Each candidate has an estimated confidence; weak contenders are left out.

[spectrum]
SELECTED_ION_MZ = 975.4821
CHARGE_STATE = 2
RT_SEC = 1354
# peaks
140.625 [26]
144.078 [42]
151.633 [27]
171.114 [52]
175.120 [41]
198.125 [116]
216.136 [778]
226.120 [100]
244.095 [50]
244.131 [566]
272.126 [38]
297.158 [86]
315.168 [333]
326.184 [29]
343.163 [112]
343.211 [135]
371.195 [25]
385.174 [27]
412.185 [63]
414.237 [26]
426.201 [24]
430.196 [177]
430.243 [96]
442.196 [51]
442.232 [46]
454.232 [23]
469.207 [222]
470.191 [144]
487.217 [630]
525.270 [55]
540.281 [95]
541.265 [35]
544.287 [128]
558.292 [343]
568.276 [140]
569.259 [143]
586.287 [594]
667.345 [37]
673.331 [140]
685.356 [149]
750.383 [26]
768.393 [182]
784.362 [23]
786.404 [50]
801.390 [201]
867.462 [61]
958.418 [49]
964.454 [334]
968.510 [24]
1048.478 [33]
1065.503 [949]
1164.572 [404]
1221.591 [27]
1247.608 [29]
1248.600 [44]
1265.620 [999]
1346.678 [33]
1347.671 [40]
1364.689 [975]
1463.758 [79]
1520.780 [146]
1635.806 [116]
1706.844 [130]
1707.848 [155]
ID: unknown
Precursor neutral mass: 1948.950 Da

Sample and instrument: The sample was taken from Candidatus Kuenenia stuttgartensis. Recorded for this sample: run type: fraction series; strain: CSTR1; material: cell extract; extract: size exclusion fraction F3 (0.5 mL); fraction: F3. Protease used: trypsin. The measurements used Orbitrap Fusion as the mass spectrometer and HCD for fragmentation.